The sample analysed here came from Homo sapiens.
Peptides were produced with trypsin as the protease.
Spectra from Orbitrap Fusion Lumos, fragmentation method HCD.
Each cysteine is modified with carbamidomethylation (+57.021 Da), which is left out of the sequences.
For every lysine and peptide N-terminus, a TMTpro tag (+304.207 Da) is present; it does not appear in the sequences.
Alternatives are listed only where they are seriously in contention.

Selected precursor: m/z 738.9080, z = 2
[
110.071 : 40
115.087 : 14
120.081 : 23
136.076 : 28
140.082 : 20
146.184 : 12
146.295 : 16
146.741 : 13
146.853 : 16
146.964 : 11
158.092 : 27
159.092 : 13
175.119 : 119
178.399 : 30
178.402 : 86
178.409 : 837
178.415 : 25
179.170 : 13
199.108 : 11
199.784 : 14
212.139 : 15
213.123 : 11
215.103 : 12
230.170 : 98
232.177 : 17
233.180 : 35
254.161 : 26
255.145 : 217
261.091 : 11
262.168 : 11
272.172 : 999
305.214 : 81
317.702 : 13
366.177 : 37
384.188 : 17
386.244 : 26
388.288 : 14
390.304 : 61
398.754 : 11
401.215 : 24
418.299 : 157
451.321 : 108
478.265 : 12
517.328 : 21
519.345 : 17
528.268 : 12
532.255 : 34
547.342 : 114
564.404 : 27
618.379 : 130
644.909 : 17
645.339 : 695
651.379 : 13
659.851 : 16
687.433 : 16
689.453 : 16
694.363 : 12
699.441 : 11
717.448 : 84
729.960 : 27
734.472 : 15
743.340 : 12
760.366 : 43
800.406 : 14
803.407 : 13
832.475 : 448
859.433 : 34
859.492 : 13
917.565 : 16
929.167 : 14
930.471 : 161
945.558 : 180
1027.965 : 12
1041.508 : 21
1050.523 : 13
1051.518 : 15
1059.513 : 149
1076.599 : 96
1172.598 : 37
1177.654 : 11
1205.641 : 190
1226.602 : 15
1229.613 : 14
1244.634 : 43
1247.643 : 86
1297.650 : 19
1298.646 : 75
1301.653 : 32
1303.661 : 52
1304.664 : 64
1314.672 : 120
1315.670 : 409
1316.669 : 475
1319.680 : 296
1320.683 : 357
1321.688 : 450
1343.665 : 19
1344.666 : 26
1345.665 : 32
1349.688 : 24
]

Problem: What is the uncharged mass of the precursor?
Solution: 1475.801 Da, which is the difference m/z − 1.00728 multiplied by 2.

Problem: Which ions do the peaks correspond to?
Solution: {"175.119": "y1 +R", "272.172": "y2 +P", "401.215": "y3 +E", "532.255": "y4 +M", "645.339": "y5 +L", "760.366": "y6 +D", "859.433": "y7 +V", "930.471": "y8 +A", "1059.513": "y9 +E", "418.299": "b1 +L", "547.342": "b2 +E", "618.379": "b3 +A", "717.448": "b4 +V", "832.475": "b5 +D", "945.558": "b6 +L", "1076.599": "b7 +M", "1205.641": "b8 +E", "158.092": "y1-NH3", "254.161": "y2-H2O", "255.145": "y2-NH3", "384.188": "y3-NH3", "743.340": "y6-NH3", "1041.508": "y9-H2O", "699.441": "b4-H2O", "390.304": "a1", "519.345": "a2", "689.453": "a4", "917.565": "a6", "1177.654": "a8", "215.103": "int. VD", "261.091": "int. ME", "305.214": "tag ion"}

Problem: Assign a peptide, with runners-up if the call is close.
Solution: LEAVDLMEPR (confidence 99%)

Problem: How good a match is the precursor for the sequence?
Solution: The deviation from the calculated m/z of 738.9062 is +2.4 ppm.

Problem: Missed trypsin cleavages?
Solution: Missed cleavages: none.